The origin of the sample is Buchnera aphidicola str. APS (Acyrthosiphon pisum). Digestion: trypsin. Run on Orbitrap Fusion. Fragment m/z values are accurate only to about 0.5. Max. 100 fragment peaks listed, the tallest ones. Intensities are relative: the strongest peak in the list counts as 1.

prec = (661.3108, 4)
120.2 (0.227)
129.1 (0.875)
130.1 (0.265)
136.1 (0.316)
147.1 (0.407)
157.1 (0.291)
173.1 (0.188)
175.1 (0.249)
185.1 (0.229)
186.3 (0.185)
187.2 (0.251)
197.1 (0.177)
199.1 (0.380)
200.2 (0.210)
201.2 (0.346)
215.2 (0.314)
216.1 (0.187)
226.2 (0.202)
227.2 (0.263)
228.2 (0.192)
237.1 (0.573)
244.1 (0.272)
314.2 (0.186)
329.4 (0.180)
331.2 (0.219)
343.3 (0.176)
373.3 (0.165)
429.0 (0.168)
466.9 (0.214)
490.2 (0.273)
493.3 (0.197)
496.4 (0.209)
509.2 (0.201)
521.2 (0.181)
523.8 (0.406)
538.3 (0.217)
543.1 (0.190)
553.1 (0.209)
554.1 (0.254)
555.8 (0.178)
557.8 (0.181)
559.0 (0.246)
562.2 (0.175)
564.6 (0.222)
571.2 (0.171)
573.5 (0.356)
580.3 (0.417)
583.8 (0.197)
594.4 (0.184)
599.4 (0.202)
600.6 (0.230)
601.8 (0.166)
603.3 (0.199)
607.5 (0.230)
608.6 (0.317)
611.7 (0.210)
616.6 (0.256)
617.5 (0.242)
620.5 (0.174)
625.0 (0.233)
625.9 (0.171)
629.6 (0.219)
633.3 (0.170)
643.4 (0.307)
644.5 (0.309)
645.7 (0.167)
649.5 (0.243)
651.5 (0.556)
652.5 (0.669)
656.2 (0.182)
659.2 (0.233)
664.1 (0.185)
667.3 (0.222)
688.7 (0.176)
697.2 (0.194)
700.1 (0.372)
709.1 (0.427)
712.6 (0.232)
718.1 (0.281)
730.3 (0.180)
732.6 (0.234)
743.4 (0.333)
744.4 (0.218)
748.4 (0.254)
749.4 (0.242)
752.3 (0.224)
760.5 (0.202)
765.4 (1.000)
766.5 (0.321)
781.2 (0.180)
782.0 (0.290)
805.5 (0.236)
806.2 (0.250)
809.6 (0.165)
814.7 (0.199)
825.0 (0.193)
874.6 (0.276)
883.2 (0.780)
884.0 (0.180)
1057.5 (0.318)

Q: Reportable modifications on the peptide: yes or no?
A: No, none to report.

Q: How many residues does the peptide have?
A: The peptide is 25 residues long.

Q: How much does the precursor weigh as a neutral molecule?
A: The m/z less the proton mass (1.00728), all multiplied by 4, is 2641.214 Da.

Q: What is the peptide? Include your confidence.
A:
  KTFATMDHNVSTTSQDINASGSMAK [confident]

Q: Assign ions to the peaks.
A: y1 (147.1), y5 (493.3), y6 (580.3), y7 (651.5), y8 (765.4), b8 2+ (466.9), b9 2+ (523.8), b10 2+ (573.5), b12 2+ (667.3), b13 2+ (718.1), b16 2+ (883.2), y1-H2O (129.1), b13-H2O 2+ (709.1), imm F (120.2), y8 isotope (766.5)

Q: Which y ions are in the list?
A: y1, y5, y6, y7 and y8.

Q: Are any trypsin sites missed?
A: Count: 1. Location: after K1.

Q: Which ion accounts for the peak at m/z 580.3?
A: m/z 580.3 corresponds to y6, i.e. the last 6 residues (SGSMAK), charge 1+.

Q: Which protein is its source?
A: 3-isopropylmalate dehydratase large subunit (leuC, P56934), residues 56 to 80.